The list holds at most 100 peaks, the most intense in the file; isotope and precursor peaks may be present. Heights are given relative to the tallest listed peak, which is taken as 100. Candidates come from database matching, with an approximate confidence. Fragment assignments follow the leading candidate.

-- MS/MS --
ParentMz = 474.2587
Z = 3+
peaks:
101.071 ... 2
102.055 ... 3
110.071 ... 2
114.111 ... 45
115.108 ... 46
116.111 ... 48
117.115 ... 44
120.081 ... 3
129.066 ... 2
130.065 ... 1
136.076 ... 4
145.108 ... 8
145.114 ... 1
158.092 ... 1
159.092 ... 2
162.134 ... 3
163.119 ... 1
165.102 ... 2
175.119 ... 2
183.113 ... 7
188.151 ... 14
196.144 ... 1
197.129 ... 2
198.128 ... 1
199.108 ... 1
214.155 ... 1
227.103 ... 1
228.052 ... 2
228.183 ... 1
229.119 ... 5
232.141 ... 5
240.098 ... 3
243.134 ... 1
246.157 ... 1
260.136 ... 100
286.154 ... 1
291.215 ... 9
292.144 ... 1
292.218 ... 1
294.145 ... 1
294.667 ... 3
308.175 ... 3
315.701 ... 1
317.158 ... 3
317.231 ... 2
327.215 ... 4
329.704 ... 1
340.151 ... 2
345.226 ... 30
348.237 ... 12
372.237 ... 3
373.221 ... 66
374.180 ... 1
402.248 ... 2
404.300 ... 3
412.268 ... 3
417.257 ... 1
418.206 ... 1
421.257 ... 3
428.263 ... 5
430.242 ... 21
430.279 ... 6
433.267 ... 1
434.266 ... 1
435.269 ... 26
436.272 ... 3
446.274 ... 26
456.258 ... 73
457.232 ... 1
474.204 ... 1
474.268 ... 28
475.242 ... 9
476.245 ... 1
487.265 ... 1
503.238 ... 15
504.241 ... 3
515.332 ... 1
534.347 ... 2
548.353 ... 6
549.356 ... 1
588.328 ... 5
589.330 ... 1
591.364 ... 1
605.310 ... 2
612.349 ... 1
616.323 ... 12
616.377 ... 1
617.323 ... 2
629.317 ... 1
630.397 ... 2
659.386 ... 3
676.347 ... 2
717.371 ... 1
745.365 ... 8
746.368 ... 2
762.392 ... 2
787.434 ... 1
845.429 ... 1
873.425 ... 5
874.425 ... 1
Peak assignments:
101.071  imm Q
102.055  imm E
114.111  tag reporter
115.108  tag reporter
116.111  tag reporter
117.115  tag reporter
145.108  tag ion
159.092  imm W
232.141  a1
260.136  b1
291.215  y1
292.218  y1 isotope
317.158  b2
329.704  y5-H2O++
348.237  y2
417.257  y3-H2O
435.269  y3
436.272  y3 isotope
503.238  b3
504.241  b3 isotope
548.353  y4
549.356  y4 isotope
588.328  a4
589.330  a4 isotope
616.323  b4
617.323  b4 isotope
659.386  y5-NH3
717.371  a5
745.365  b5
746.368  b5 isotope
845.429  a6
873.425  b6
874.425  b6 isotope
Candidates, best first:
#1 (+144.10)-N(+0.98)GWLEQISGK(+144.10): confident
Elemental formula: C58[13C]6H101N15[15N]2O19 | Precursor error: -4.1 ppm | Bond coverage: 9 of 9 | Protein's organism: Mus musculus | Measured neutral mass: 1419.754 Da

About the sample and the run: The material is from Mus musculus. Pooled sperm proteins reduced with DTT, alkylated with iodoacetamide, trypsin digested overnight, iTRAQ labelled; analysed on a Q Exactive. Conditions of this sample: material: sperm; itraq mix: Cmtm4 knockout and wild type. Proteolysis: trypsin. What were the spectra measured on? Q Exactive.